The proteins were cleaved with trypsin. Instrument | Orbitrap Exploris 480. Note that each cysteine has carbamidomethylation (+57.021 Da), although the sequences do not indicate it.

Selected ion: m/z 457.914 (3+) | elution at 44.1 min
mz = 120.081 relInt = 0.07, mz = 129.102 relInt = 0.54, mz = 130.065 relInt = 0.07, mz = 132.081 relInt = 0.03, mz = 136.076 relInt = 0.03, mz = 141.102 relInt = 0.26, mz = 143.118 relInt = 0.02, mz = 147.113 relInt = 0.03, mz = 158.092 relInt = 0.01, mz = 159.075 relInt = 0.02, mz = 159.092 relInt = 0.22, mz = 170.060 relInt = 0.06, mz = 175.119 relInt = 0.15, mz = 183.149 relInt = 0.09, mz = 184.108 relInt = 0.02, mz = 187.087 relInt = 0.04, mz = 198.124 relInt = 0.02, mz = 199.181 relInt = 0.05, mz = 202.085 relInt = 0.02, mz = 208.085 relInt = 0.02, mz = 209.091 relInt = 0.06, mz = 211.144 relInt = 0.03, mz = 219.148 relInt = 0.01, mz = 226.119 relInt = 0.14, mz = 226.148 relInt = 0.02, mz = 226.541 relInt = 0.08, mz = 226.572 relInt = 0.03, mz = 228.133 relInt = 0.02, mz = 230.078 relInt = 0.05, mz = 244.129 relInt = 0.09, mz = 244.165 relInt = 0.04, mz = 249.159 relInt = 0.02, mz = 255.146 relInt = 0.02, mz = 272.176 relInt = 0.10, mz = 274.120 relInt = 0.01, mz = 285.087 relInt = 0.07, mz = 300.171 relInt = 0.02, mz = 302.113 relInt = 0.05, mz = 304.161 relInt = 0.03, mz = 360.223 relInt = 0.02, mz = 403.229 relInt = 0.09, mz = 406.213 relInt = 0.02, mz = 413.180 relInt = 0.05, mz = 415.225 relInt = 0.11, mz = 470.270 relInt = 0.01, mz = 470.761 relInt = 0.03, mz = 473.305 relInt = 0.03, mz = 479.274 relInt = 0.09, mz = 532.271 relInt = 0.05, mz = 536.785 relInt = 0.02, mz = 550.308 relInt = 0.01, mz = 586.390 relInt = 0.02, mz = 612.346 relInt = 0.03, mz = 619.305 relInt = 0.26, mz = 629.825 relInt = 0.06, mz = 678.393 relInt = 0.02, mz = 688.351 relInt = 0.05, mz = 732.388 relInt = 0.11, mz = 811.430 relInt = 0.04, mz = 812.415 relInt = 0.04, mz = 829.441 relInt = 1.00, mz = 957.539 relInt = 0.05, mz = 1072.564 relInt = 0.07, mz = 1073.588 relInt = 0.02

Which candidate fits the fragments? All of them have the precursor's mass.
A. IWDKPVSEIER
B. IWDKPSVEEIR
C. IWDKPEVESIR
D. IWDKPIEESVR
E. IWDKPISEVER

It is E, IWDKPISEVER. Matched b and y fragment ions: 11 for A, 10 for B, 10 for C, 11 for D and 14 for E.

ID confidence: 99%
Peak assignments:
175.119 → y(1)
304.161 → y(2)
403.229 → y(3)
532.271 → y(4)
619.305 → y(5)
732.388 → y(6)
829.441 → y(7)
415.225 → y(7)++
957.539 → y(8)
479.274 → y(8)++
1072.564 → y(9)
536.785 → y(9)++
629.825 → y(10)++
300.171 → b(2)
158.092 → y(1)-NH3
811.430 → y(7)-H2O
812.415 → y(7)-NH3
470.270 → y(8)-H2O++
470.761 → y(8)-NH3++
272.176 → a(2)
183.149 → int PI-CO
211.144 → int PI
244.129 → int DK
274.120 → int WD-CO
302.113 → int WD
159.092 → immonium W